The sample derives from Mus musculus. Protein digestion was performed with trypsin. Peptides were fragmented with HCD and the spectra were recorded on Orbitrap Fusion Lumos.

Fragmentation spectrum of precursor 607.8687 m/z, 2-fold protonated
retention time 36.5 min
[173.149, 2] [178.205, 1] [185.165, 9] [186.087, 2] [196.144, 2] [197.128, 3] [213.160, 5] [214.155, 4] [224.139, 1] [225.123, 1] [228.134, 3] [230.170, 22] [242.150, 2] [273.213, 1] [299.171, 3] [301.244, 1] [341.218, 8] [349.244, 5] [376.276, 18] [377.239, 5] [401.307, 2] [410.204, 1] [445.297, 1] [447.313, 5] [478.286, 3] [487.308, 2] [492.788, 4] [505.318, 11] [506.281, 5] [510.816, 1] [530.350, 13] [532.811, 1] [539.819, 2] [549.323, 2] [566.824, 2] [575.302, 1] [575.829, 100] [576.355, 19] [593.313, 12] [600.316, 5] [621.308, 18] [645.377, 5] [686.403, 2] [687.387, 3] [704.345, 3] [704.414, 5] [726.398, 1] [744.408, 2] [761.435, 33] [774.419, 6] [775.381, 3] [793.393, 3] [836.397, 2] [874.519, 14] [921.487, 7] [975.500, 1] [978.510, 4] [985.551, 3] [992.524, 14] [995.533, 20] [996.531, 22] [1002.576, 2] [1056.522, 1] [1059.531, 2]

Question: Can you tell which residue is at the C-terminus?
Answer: Lysine (K).

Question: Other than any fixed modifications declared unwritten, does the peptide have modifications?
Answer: Yes, specifically a TMT 6/10/11-plex tag on K9.

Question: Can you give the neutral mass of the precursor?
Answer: Multiplying (m/z − 1.00728) by 2 gives a neutral mass of 1213.723 Da.

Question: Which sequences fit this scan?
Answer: LVQLGQAEK[TMT6plex] [near certain, 99%]

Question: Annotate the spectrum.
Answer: a2 = 185.165, b2 = 213.160, whole tag = 230.170, internal QLG = 299.171, b3 = 341.218, y1 = 376.276, y2-H2O = 487.308, y7-H2O^2 = 492.788, y2 = 505.318, y3 = 576.355, y4-H2O = 686.403, y4-NH3 = 687.387, y4 = 704.414, y5-NH3 = 744.408, y5 = 761.435, y6 = 874.519, y7-NH3 = 985.551, y7 = 1002.576

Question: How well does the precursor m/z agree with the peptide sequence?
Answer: -0.4 ppm, based on a calculated m/z of 607.8689.

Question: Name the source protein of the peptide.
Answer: Ubiquinone biosynthesis protein COQ9, mitochondrial (Coq9, Q8K1Z0), residues 162 to 170.

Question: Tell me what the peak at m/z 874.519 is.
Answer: m/z 874.519 is labelled y6, which refers to the last 6 residues (LGQAEK), charge 1+.

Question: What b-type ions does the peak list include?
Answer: b2 and b3.